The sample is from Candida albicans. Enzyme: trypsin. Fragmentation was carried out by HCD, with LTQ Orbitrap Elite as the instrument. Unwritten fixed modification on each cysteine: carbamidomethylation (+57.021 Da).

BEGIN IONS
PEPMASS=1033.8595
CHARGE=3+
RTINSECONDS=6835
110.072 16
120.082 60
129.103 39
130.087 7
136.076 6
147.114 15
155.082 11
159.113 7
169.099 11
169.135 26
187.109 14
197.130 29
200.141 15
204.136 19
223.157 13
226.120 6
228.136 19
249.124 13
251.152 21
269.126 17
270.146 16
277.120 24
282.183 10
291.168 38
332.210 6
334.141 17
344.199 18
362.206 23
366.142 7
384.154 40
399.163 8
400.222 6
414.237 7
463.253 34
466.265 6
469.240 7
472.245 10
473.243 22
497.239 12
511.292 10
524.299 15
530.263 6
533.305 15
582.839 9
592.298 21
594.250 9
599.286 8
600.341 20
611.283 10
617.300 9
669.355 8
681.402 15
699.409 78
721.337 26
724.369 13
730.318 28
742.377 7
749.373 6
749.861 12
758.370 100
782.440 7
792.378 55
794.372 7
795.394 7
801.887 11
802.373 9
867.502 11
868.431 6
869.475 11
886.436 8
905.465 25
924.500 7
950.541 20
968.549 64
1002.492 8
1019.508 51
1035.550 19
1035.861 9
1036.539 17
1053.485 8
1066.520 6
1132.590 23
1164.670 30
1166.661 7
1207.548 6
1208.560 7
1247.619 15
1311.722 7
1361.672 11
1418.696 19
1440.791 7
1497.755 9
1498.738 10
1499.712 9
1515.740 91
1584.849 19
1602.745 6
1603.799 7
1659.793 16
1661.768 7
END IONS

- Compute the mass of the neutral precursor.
  3098.557 Da, the result of (m/z minus 1.00728) times 3.

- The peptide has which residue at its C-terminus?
  K, lysine.

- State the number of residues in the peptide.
  The peptide is 31 residues long.

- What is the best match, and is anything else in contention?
  VSIGDKVPATPVFEGSPGNDINLAEETASGK
Confidence in the match: secure

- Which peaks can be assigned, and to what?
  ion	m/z
y15^2	758.370
y15	1515.740
b7	699.409
b10	968.549
immonium F	120.082
y8	792.378
y10	1019.508
int(PGND)	384.154
y1-18	129.103
y3	291.168
y5	463.253
b12	1164.670
int(VP)	197.130
y7	721.337
int(VP-28)	169.135
y9	905.465
int(FE)	277.120
y11	1132.590
y4	362.206
int(PVFE)	473.243
y6	592.298
b10-18	950.541
b6	600.341
y2	204.136
b16	1584.849
int(IN)	228.136
y14	1418.696
y4-18	344.199
int(FEG)	334.141
int(PGN)	269.126
y17	1659.793
int(PAT)	270.146
int(IN-28)	200.141
b11^2	533.305
y12	1247.619
y1	147.114
b11-18^2	524.299
b7-18	681.402
b2	187.109
int(FE-28)	249.124
int(PGNDI)	497.239
y15-17^2	749.861
b9	867.502
y13	1361.672
y16^2	801.887
b2-18	169.099
int(PG)	155.082
int(PGNDIN)	611.283
b5	472.245
b3-18	282.183
b12^2	582.839
int(PVFEGS)	617.300
y10-17	1002.492
y1-17	130.087
b14	1440.791
int(IGDK)	414.237
a2	159.113
int(PVFEG)	530.263
int(GDKV)	400.222
y15-18^2	749.373
y21^2	1066.520

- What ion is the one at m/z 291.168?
  The m/z 291.168 peak is y3, meaning the last 3 residues (SGK), charge 1+.

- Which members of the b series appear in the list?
  b2, b5, b6, b7, b9, b10, b11, b12, b14 and b16.

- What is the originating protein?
  Trp99p (TRP99, A0A1D8PDN3), residues 25 to 55.

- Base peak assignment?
  At m/z 758.370 the ion is y15^2, which denotes the last 15 residues (PGNDINLAEETASGK), charge 2+.